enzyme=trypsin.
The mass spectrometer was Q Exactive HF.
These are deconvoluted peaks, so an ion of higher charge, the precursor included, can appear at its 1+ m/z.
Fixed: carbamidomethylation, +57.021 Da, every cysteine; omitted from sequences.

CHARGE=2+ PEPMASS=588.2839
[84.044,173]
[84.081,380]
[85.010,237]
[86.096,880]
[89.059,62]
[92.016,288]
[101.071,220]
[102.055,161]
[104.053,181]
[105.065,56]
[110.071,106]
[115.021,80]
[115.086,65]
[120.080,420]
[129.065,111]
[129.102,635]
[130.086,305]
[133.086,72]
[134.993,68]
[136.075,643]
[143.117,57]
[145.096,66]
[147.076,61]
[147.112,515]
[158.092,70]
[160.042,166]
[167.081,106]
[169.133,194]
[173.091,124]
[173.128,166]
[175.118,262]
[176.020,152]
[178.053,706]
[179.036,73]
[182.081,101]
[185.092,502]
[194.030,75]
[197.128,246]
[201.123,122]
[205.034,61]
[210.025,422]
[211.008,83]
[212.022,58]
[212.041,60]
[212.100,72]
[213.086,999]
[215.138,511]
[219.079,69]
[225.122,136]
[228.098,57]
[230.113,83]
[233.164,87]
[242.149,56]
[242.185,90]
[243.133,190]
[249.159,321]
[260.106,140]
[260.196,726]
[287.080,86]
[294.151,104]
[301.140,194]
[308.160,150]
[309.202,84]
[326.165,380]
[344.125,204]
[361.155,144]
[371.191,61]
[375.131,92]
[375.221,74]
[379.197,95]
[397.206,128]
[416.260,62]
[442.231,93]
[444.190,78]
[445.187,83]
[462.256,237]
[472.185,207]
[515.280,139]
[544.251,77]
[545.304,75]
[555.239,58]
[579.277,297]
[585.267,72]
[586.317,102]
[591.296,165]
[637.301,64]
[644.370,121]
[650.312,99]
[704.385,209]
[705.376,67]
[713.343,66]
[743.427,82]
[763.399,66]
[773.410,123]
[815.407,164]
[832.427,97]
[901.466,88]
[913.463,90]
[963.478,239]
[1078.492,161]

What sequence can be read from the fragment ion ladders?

For precursor m/z 588.2839 and charge 2+: neutral mass 1174.553 Da.

y series, C-terminal end first, starting from the mass of water plus a proton (19.018):
y1 147.112: +128.094 = K
y2 260.196: +113.084 = L/I
y3 375.221: +115.025 = D
y4 462.256: +87.035 = S
y5 591.296: +129.040 = E
y6 704.385: +113.089 = L/I
y7 832.427: +128.042 = Q
y8 963.478: +131.051 = M
y9 1078.492: +115.014 = D
Last y ion to MH+: 97.07 = P

b ladder, starting at 1.007 for a proton, read from the N-terminus:
b2 213.086: +212.079 = a gap (could be D + P, in either order)
b3 344.125: +131.039 = M
b4 472.185: +128.060 = Q
b5 585.267: +113.082 = L/I

Match: PDMQLESDLK, calculated mass 1174.554 Da. The ladders do not distinguish L from I.

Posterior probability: 99%
Peak identities: 84.044 E-H2O immonium; 84.081 K-NH3 immonium; 86.096 L/I immonium; 101.071 Q immonium; 102.055 E immonium; 104.053 M immonium; 129.102 y1-H2O; 130.086 y1-NH3; 147.112 y1; 185.092 a2; 213.086 b2; 242.185 y2-H2O; 260.196 y2; 344.125 b3; 371.191 int QLE; 375.131 int DMQ; 375.221 y3; 444.190 a4; 462.256 y4; 472.185 b4; 579.277 p-H2O²⁺; 585.267 b5; 591.296 y5; 704.385 y6; 815.407 y7-NH3; 832.427 y7; 963.478 y8; 1078.492 y9